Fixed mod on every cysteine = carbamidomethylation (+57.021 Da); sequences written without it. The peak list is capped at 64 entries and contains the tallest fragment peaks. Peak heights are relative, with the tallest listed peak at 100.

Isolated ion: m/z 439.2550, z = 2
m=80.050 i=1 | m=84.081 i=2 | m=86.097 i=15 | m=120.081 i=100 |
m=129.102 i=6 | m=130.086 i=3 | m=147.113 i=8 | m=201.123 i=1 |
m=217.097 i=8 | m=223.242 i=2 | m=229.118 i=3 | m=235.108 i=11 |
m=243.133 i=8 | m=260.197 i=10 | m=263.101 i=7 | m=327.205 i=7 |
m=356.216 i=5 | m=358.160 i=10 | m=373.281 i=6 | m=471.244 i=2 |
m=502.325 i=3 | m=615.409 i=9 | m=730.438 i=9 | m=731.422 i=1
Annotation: 84.081 [imm(K-NH3)], 86.097 [imm(L/I)], 120.081 [imm(F)], 129.102 [y1-H2O], 130.086 [y1-NH3], 147.113 [y1], 201.123 [int(DI-CO)], 229.118 [int(DI)], 235.108 [a2], 243.133 [int(IE)], 260.197 [y2], 263.101 [b2], 356.216 [int(IEL)], 358.160 [int(DIE)], 373.281 [y3], 471.244 [int(DIEL)], 502.325 [y4], 615.409 [y5], 730.438 [y6]
Plausible peptides:
1) FDIELIK | 0.65
2) FDLEILK | 0.35
Neutral mass: 876.495 Da

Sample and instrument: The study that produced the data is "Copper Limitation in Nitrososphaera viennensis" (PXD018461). The biological material was derived from Nitrososphaera viennensis EN76. Enzyme: trypsin. Measured on Q Exactive Plus. Peaks come from MaxQuant's processed lists, in which most multiply charged fragments are given as 1+.